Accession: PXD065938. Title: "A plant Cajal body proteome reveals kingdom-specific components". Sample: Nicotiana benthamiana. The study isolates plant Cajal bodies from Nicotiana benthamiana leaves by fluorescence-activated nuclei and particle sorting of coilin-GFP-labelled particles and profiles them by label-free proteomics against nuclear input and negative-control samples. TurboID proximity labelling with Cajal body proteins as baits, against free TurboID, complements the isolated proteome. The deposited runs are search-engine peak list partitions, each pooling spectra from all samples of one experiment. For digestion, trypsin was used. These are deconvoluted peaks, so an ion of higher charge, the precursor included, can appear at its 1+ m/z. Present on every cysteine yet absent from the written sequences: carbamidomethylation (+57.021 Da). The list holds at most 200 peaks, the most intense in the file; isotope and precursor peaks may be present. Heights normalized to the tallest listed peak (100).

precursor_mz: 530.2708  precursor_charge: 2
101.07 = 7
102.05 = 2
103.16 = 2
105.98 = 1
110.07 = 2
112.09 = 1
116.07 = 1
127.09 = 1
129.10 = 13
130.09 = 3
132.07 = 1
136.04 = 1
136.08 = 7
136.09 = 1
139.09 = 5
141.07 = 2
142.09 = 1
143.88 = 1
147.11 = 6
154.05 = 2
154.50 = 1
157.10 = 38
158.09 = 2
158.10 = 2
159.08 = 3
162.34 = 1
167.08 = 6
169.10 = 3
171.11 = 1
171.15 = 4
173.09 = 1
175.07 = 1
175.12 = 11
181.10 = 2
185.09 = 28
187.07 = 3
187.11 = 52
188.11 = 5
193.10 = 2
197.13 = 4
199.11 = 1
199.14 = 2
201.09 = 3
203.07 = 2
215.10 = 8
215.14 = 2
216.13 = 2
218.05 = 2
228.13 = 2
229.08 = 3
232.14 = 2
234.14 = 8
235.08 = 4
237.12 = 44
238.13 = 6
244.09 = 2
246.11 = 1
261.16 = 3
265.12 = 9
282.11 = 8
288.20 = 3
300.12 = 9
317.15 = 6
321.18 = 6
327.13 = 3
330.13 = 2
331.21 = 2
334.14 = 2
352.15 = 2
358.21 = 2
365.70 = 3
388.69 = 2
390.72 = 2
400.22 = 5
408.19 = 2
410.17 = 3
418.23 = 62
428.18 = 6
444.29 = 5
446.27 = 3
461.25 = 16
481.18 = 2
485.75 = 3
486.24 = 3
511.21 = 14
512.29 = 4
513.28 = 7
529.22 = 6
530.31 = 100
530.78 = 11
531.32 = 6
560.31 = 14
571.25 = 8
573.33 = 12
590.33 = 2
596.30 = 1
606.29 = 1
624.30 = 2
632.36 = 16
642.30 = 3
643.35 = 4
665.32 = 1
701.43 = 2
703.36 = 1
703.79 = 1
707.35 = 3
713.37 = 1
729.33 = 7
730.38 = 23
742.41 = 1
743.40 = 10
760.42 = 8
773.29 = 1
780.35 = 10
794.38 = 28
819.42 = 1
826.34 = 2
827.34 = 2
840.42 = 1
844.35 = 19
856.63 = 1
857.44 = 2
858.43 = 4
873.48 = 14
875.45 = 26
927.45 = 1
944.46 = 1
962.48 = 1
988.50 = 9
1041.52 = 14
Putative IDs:
* (+26.02)-ASDQTLPSSK (50%)
Fragment ions: 101.07 = immonium Q, 129.10 = y1-18, 130.09 = y1-17, 147.11 = y1, 157.10 = a2, 158.10 = a2 M+1, 167.08 = b2-18, 185.09 = b2, 216.13 = y2-18, 234.14 = y2, 282.11 = b3-18, 300.12 = b3, 321.18 = y3, 400.22 = y4-18, 410.17 = b4-18, 418.23 = y4, 428.18 = b4, 511.21 = b5-18, 624.30 = b6-18, 632.36 = y6, 742.41 = y7-18, 743.40 = y7-17, 760.42 = y7, 857.44 = y8-18, 875.45 = y8, 944.46 = y9-18, 962.48 = y9